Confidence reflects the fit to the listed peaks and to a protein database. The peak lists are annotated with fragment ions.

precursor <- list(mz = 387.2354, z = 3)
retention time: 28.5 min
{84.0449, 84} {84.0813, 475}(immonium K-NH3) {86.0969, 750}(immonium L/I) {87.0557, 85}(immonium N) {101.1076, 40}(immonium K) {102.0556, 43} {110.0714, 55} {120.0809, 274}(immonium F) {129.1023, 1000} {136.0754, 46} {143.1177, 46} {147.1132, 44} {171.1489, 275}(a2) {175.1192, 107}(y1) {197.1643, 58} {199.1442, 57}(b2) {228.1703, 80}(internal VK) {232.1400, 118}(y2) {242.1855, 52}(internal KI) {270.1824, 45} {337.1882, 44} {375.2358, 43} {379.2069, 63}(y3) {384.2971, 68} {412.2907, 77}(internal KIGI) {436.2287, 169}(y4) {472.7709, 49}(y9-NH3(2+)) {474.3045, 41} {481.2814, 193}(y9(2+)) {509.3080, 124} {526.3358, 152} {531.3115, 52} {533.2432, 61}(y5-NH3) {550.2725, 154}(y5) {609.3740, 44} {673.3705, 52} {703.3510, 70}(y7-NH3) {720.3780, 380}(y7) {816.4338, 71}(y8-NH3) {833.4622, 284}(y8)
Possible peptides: {"VVKIGINGFGR": "very high"}
Precursor mass error: -2.5 ppm | Explained intensity: 66% | Cleavages seen: 8 of 10 | Observed mass: 1158.684 Da | Order not fixed by the main ion series: G5-I6

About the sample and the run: Species: Pocillopora acuta. The sample was digested using trypsin. Instrument = Q Exactive HF; fragmentation = HCD.